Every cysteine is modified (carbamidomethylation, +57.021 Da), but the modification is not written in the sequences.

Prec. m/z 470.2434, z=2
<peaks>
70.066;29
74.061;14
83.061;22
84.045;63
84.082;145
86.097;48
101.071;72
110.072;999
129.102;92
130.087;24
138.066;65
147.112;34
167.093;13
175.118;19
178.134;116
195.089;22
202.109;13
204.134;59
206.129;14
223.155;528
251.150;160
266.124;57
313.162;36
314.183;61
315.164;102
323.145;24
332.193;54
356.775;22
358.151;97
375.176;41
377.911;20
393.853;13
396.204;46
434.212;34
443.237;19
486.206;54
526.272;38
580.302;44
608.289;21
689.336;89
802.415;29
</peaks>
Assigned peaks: {"84.045": "Imm-Q-NH3", "84.082": "Imm-K-NH3", "86.097": "Imm-L/I", "101.071": "Imm-Q", "110.072": "Imm-H", "129.102": "y(1)-H2O", "130.087": "y(1)-NH3", "147.112": "y(1)", "167.093": "int. GH-CO", "195.089": "int. GH", "204.134": "y(2)", "223.155": "a(2)", "251.150": "b(2)", "266.124": "int. HQ", "314.183": "y(3)-H2O", "315.164": "y(3)-NH3", "323.145": "int. GHQ", "332.193": "y(3)", "358.151": "int. YGH", "396.204": "b(3)-H2O", "486.206": "int. YGHQ", "526.272": "y(5)", "580.302": "a(5)", "608.289": "b(5)", "689.336": "y(6)", "802.415": "y(7)"}
Possible sequences:
- HIYGHQGK - 99%
Modifications: none | Calculated mass: 938.4722 Da

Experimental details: The sample is from Arabidopsis thaliana. Conditions of this sample: strain: Col-0; material: roots; treatment: naphthyl acetic acid; dose: 5 µM; time: 3 days after treatment (17 days growth); medium: 0.3x Murashige and Skoog, 1% sucrose, liquid; extract: anti-GFP co-immunoprecipitation of crosslinked microsomes. The peptides come from proteins digested with trypsin. Spectra from Q Exactive.